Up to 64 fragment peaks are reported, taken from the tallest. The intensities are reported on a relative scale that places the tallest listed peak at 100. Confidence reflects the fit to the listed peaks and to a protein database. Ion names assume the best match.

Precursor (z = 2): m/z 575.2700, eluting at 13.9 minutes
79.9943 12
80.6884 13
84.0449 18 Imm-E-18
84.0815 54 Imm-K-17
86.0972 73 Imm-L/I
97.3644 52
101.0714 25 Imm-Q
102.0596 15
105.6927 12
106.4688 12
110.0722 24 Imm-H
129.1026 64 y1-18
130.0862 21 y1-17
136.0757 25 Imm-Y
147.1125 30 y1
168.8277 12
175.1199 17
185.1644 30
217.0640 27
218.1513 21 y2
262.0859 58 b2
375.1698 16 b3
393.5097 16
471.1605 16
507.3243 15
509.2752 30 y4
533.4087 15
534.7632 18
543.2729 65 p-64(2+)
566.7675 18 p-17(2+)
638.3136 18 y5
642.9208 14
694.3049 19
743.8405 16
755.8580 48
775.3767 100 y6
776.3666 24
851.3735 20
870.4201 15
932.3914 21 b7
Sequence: M(+15.99)NIHEYQAK, probability 99%
Modifications: oxidation on M1
Chemical formula: C49H76N14O16S
Theoretical neutral mass: 1148.5284 Da
Matched intensity: 61%
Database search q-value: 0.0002
Protein match: Succinate--CoA ligase [ADP-forming] subunit beta (sucC, A1AZH7)
Organism: Paracoccus denitrificans

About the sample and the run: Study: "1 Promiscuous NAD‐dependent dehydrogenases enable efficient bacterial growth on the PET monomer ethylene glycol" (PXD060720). The sample under study is from Paracoccus denitrificans SD1. Sample conditions: material: cells. Digestion of the proteins employed trypsin. Instrument: Orbitrap Exploris 480; fragmentation: HCD.